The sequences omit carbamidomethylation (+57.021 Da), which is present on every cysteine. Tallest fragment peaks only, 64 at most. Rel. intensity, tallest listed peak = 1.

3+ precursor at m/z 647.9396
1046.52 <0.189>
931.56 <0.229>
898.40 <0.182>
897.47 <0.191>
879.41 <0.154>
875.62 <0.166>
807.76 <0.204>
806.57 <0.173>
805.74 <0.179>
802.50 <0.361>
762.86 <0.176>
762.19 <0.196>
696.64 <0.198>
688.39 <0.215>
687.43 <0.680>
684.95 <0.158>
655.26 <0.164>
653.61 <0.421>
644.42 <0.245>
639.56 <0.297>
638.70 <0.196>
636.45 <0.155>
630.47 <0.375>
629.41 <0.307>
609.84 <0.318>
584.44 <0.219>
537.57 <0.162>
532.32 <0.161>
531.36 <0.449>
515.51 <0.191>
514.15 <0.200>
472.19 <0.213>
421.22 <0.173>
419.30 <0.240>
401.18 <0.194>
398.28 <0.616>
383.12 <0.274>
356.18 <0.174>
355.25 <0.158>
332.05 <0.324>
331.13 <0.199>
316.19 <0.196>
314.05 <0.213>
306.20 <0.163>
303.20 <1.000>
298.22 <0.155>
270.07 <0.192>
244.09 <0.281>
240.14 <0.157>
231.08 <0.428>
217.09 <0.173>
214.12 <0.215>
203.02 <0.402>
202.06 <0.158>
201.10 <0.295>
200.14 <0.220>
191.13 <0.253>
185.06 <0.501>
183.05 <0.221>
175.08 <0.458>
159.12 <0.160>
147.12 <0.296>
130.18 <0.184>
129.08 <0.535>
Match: DDTSMSSGDDEDGVLDKR
How sure: high, 99%
PTMs: none
Calculated mass: 1940.7905 Da
Explained intensity: 38%
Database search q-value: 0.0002
Measured neutral mass: 1940.797 Da
Fragment matches: y2 (303.20); y6 (687.43); y1 (175.08); y4 (531.36); b2 (231.08); y12++ (653.61); a2 (203.02); y5 (630.47); y7 (802.50); b3 (332.05); y11++ (609.84); b4 (419.30); y8 (931.56); y6 M+1 (688.39); y9 (1046.52); y15++ (805.74); y4 M+1 (532.32)

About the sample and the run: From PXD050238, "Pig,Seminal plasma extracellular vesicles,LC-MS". Origin (species): Sus scrofa domesticus. Experimental condition: strain: Yorkshire; material: seminal plasma extracellular vesicles; extract: ultracentrifugation-isolated vesicles, urea lysis, FASP trypsin digest. The peptides come from proteins digested with trypsin. How were the spectra acquired? On Orbitrap Fusion, using HCD. Fragment m/z values are accurate only to about 0.5.